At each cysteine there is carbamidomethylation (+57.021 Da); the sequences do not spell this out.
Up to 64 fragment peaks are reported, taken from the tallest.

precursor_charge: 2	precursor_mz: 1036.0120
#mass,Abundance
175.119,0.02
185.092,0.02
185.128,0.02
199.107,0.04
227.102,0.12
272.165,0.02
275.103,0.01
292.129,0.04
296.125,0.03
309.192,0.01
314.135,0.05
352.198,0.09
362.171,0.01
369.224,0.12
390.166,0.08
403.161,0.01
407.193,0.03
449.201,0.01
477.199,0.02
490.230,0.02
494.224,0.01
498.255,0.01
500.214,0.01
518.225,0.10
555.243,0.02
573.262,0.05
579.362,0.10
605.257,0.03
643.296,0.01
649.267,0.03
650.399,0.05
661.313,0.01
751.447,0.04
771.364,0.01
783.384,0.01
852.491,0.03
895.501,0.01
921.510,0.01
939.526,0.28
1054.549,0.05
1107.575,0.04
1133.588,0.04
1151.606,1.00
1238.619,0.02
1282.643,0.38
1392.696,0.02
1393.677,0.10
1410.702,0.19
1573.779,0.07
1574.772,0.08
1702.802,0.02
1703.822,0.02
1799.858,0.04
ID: LASPEYQMPDSTTAPLPPR
Estimated probability: 99%
PTMs: none | Molecular formula: C91H143N23O30S | Monoisotopic mass: 2070.0092 Da | Precursor mass error: +0.1 ppm | Share of listed intensity explained: 90% | Bond coverage: 14 of 18 | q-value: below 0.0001
Identified fragments: 175.12 = y1 | 369.22 = y3 | 579.36 = y5 | 650.40 = y6 | 751.45 = y7 | 852.49 = y8 | 939.53 = y9 | 1054.55 = y10 | 1151.61 = y11 | 1282.64 = y12 | 1410.70 = y13 | 1573.78 = y14 | 185.13 = b2 | 498.26 = b5 | 661.31 = b6 | 1702.80 = b16 | 1799.86 = b17 | 352.20 = y3-NH3 | 921.51 = y9-H2O | 1133.59 = y11-H2O | 1392.70 = y13-H2O | 1393.68 = y13-NH3 | 771.36 = b7-H2O | 185.09 = int(SP) | 199.11 = int(PE-CO) | 227.10 = int(PE) | 292.13 = int(YQ) | 296.13 = int(SPE-H2O) | 314.14 = int(SPE) | 390.17 = int(PEY) | 477.20 = int(SPEY) | 518.23 = int(PEYQ) | 649.27 = int(PEYQM) | 1574.77 = y14 isotope

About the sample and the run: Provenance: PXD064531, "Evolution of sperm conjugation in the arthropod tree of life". Experimental condition: organism: Cuerna striata; material: spermatostyles (pooled from several males); extract: SDS-PAGE gel slice, in-gel tryptic digest; fraction: gel slice 2. The protease used was trypsin. Run on Orbitrap Fusion Lumos.